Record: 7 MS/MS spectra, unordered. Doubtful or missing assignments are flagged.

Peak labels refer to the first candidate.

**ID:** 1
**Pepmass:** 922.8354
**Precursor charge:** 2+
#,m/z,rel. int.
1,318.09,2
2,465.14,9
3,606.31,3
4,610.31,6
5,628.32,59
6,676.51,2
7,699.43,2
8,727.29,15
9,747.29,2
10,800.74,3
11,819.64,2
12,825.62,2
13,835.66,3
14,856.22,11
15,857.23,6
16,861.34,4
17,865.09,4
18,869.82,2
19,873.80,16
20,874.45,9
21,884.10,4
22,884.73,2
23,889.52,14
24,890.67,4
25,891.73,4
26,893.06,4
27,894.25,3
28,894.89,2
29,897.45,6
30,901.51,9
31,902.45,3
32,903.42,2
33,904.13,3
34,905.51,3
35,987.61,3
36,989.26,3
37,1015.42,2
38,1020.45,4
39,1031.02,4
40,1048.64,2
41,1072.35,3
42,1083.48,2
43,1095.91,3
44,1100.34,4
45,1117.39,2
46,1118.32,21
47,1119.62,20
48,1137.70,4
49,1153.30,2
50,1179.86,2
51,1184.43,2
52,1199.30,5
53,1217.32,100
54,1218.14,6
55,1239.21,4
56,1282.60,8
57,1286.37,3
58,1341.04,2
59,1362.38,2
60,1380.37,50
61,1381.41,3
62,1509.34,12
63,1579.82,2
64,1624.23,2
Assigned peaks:
628.32  y(5)
727.29  y(6)
856.22  y(7)
1072.35  y(9)
1239.21  y(10)
606.31  b(5)
989.26  b(8)
1118.32  b(9)
1217.32  b(10)
1380.37  b(11)
1509.34  b(12)
318.09  y(3)-18
1020.45  b(9)-98
1100.34  b(9)-18
1119.62  b(10)-98
1199.30  b(10)-18
1282.60  b(11)-98
1362.38  b(11)-18
465.14  y(4) or a(4)
873.80  precursor-98(2+)
857.23  y(7)+i
1218.14  b(10)+i
1381.41  b(11)+i
First choice: TFDELS(ph)DTEVYEDSD (confidence 0.98)
Error: +0.1 ppm

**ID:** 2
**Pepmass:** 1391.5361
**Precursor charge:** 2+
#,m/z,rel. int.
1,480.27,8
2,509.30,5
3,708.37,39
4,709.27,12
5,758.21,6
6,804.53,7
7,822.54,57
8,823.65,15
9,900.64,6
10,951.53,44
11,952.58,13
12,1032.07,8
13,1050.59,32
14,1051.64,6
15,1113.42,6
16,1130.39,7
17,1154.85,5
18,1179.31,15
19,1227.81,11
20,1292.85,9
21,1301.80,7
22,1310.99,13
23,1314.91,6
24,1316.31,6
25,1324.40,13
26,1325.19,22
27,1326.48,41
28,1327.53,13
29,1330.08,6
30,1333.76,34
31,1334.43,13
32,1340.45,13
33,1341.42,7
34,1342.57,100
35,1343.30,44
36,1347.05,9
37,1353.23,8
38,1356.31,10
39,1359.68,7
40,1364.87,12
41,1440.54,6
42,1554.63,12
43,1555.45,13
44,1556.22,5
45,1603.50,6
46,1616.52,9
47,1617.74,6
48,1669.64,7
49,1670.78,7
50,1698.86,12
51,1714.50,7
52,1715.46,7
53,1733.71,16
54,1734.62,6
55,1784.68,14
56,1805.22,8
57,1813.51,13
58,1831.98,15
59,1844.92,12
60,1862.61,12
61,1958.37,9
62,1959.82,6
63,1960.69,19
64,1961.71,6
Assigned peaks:
480.27  y(4)
708.37  y(6)
822.54  y(7)
951.53  y(8)
1050.59  y(9)
1179.31  y(10)
1326.48  y(11)
1554.63  y(13)
1669.64  y(14)
1784.68  y(15)
1154.85  y(19)(2+)
1113.42  b(9)
1603.50  b(13)
1960.69  b(16)
804.53  y(7)-18
1032.07  y(17)-18(2+)
1227.81  y(21)-98(2+)
1130.39  b(10)-98
1714.50  b(14)-18
1733.71  b(15)-98
1813.51  b(15)-18
1862.61  b(16)-98
1342.57  precursor-98(2+)
709.27  y(6)+i
823.65  y(7)+i
952.58  y(8)+i
1051.64  y(9)+i
1327.53  y(11)+i
1555.45  y(13)+i
1670.78  y(14)+i
1734.62  b(15)-98+i
1961.71  b(16)+i
First choice: ETENVES(ph)EDDDIM(ox)EVENPMM(ox)VSK (confidence 0.80) / ET(ph)ENVESEDDDIM(ox)EVENPMM(ox)VSK (confidence 0.15)
The peaks do not settle the modification site.

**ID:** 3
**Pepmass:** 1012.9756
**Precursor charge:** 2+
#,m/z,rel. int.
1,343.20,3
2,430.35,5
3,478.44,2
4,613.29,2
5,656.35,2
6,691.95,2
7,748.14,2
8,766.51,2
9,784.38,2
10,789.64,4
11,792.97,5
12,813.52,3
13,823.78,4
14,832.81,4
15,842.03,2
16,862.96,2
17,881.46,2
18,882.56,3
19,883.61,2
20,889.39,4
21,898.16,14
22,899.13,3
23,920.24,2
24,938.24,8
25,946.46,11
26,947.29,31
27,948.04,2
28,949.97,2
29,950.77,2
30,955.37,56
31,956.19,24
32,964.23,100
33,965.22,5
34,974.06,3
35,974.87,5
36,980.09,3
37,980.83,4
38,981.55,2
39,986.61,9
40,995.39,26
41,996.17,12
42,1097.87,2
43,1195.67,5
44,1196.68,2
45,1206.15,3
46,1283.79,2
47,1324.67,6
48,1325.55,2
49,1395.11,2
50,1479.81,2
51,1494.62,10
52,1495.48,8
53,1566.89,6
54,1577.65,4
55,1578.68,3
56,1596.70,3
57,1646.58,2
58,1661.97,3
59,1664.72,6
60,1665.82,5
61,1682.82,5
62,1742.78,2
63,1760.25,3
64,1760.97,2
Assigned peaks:
343.20  y(3)
430.35  y(4)
1324.67  b(11)
1494.62  b(13)
1682.82  b(15)
947.29  b(17)(2+)
1661.97  y(16)-98
1742.78  y(16)-17
882.56  b(8)-98
1283.79  b(12)-98
792.97  b(15)-98(2+)
898.16  b(17)-98(2+)
964.23  precursor-98(2+)
883.61  b(8)-98+i
1325.55  b(11)+i
1495.48  b(13)+i
First choice: HQPLHSLS(ph)SQEGLTSPIN (confidence 0.60) / HQPLHSLSS(ph)QEGLTSPIN (confidence 0.30) / HQPLHS(ph)LSSQEGLTSPIN (confidence 0.10)
The peaks do not settle the modification site.

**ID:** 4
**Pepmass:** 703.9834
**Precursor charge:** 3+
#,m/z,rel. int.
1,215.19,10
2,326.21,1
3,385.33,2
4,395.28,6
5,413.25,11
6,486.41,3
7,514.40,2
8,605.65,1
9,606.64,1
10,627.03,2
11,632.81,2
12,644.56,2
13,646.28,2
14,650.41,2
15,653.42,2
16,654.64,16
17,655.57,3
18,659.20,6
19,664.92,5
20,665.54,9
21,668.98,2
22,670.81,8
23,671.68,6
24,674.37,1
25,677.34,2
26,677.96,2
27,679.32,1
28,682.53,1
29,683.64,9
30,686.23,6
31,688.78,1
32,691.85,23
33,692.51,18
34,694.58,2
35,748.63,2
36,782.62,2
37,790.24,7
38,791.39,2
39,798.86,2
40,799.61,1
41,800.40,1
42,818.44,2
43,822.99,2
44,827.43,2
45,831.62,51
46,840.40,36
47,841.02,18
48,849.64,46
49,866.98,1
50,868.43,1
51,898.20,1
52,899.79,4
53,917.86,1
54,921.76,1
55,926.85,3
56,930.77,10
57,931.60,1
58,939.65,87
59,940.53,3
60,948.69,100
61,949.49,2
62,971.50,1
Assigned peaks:
215.19  y(2)
413.25  y(4)
798.86  b(14)(2+)
849.64  b(15)(2+)
948.69  b(17)(2+)
395.28  y(4)-18
486.41  b(8)-98(2+)
899.79  b(17)-98(2+)
939.65  b(17)-18(2+)
840.40  b(15)-18(2+) or y(9)-17
First choice: RVEPRS(ph)PS(ph)PSGANTTPTPV (confidence 0.70) / RVEPRSPS(ph)PS(ph)GANTTPTPV (confidence 0.05) / RVEPRS(ph)PSPS(ph)GANTTPTPV (confidence 0.05)
The peaks do not settle the modification site.

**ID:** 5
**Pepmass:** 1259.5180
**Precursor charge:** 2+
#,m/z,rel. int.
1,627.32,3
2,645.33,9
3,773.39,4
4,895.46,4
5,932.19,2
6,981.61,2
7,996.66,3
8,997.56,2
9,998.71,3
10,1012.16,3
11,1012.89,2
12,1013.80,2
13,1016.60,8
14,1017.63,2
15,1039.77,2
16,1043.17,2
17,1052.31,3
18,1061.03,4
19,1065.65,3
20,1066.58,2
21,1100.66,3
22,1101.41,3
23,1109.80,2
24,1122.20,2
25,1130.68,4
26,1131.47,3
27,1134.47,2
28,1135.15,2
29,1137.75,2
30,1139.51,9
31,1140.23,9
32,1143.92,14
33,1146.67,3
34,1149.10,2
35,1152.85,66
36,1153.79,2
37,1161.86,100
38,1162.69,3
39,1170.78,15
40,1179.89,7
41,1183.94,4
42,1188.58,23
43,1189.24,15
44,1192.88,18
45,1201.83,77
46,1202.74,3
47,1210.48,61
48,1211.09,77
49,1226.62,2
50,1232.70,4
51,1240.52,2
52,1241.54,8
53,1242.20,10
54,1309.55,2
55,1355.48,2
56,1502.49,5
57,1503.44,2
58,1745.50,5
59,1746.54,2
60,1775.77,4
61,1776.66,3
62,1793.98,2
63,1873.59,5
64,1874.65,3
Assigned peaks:
645.33  y(7)
773.39  y(8)
1016.60  y(10)
1188.58  y(12)
1355.48  y(13)
1502.49  b(13)
1745.50  b(15)
1873.59  b(16)
996.66  y(19)-98(2+)
1061.03  y(20)-98(2+)
1210.48  precursor-98(2+)
1017.63  y(10)+i
1503.44  b(13)+i
1746.54  b(15)+i
1874.65  b(16)+i
First choice: AIDEES(ph)LHTSS(ph)GDNEKPAVSSGK (confidence 0.80) / AIDEESLHTS(ph)S(ph)GDNEKPAVSSGK (confidence 0.05) / AIDEES(ph)LHTS(ph)SGDNEKPAVSSGK (confidence 0.05)
The peaks do not settle the modification site.

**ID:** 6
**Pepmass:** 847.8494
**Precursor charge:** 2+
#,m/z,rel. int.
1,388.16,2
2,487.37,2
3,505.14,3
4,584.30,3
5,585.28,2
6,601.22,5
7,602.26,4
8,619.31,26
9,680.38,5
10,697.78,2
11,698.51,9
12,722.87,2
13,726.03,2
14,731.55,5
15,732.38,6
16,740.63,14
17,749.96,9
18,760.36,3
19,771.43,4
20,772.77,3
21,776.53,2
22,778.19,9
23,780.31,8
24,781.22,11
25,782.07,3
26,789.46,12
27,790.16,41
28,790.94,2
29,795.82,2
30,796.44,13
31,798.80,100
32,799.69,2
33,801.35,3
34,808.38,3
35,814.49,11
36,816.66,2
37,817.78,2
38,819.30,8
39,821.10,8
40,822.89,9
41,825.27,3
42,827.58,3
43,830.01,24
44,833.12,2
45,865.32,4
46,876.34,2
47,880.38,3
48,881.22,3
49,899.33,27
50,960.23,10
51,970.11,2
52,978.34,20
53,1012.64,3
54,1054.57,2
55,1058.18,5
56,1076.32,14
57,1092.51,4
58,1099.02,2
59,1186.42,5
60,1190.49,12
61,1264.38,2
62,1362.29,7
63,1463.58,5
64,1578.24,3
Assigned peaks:
505.14  y(5)
619.31  y(6)
732.38  y(7)
899.33  y(8)
1186.42  y(11)
796.44  b(7)
1076.32  b(9)
1190.49  b(10)
1463.58  b(13)
601.22  y(6)-18
801.35  y(8)-98
585.28  b(6)-98
698.51  b(7)-98
865.32  b(8)-98
978.34  b(9)-98
1092.51  b(10)-98
798.80  precursor-98(2+)
First choice: IVS(ph)ESSLS(ph)INGDTNV (confidence 0.75) / IVSES(ph)SLS(ph)INGDTNV (confidence 0.10)
The peaks do not settle the modification site.

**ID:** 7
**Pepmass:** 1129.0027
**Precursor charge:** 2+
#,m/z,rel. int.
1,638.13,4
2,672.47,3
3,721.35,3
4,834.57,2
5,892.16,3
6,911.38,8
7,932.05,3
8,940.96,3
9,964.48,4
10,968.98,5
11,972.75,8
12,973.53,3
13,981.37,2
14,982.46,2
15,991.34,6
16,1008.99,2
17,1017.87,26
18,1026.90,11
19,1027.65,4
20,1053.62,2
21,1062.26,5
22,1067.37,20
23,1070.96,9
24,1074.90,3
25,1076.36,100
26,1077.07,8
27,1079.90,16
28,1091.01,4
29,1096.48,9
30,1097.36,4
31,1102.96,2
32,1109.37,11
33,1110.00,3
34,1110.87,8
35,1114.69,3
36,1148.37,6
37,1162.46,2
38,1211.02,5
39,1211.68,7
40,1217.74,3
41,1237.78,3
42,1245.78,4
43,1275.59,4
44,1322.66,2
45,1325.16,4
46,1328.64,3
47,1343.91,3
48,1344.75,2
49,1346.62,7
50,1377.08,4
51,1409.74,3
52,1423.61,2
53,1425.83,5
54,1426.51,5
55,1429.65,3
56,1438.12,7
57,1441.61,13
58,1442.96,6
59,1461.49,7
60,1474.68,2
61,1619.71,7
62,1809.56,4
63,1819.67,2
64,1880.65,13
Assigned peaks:
981.37  y(10)
1148.37  y(11)
1346.62  y(13)
1461.49  y(14)
1619.71  y(16)
1819.67  y(18)
911.38  b(10)
1109.37  b(12)
1474.68  b(15)
1809.56  b(18)
1880.65  b(19)
1275.59  b(14)-98
1079.90  precursor-98(2+)
First choice: VGPAISLSADPTS(ph)PTS(ph)PAATAVS (confidence 0.95)
Error: -2.5 ppm

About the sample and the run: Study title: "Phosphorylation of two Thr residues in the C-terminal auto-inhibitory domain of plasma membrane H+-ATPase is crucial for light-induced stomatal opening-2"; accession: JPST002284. Sample origin: Arabidopsis thaliana. Digestion of the proteins employed trypsin. The experiment used LTQ Orbitrap as its mass spectrometer. Fragments were measured at unit resolution, so match them within 0.5 m/z.